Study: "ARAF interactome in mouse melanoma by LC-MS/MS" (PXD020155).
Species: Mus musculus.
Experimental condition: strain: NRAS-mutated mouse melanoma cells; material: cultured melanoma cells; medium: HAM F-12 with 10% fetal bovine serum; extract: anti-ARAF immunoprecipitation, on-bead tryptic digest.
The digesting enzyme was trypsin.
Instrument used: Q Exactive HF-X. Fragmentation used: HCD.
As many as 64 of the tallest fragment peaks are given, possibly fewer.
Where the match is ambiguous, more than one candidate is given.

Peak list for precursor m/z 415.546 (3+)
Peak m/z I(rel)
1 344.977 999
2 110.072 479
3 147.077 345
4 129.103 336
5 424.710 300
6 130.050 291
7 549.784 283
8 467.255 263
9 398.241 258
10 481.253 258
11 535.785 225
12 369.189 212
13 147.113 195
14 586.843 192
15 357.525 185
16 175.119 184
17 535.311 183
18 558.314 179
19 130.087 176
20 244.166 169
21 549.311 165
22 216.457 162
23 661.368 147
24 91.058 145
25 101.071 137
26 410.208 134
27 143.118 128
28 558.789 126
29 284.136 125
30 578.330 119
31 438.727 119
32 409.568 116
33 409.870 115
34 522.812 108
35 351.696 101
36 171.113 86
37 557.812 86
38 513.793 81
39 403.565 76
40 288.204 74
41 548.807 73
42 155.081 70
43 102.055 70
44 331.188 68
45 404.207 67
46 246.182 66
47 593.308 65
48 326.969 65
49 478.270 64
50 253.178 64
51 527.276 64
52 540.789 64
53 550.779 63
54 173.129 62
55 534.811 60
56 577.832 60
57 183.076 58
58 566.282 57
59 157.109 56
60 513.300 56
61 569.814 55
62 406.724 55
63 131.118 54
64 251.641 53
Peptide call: RPDDRAHLHQ
Reliability: strong
Intensity explained: 29% | Backbone bonds with an ion: 4 of 9 | Protein: BTB/POZ domain-containing adapter for CUL3-mediated RhoA degradation protein 3 (Kctd10, Q922M3) | Location: 306-315 | Order not shown by the fragments: R1-D3, D4-H7
Fragment assignments: {"immonium Q": 101.071, "immonium H": 110.072, "y1-NH3": 130.050, "y1": 147.077, "y2": 284.136, "b3": 369.189, "precursor-NH3^3+": 409.870, "precursor-NH3^3+ isotope": 410.208, "b7^2+": 424.710, "y7^2+": 438.727, "b8^2+": 481.253, "b9^2+": 549.784}